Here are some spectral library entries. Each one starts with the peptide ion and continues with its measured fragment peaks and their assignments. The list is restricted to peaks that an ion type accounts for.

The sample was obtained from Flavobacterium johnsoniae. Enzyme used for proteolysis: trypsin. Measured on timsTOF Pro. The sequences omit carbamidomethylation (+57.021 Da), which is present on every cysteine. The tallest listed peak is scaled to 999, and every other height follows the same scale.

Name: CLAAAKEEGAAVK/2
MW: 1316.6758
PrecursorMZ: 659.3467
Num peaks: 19
246.127 99 a2
274.122 27 b2
329.145 25 int(EGAA)
345.157 165 b3
445.279 55 y5
487.268 66 y10^2
522.797 24 y11^2
574.319 93 y6
579.332 16 y12^2
615.324 19 b6
685.349 17 y7-H2O
703.363 113 y7
831.459 165 y8
902.490 125 y9
930.429 16 b9
973.530 143 y10
1044.570 98 y11
1072.510 51 b11
1317.689 999 p
Probability correct: 99%

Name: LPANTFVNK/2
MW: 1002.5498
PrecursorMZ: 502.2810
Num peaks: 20
244.128 12 y2-NH3
261.155 58 y2
282.176 19 b3
283.140 26 int(PAN)
360.223 24 y3
384.187 44 int(PANT)
396.217 13 b4
507.290 54 y4
531.258 49 int(PANTF)
608.339 134 y5
630.321 61 int(PANTFV)
644.346 32 b6
722.381 223 y6
743.413 15 b7
775.406 11 y7-H2O
776.384 10 y7-NH3
793.419 395 y7
857.462 14 b8
890.472 999 y8
1003.557 265 p
Probability correct: 99%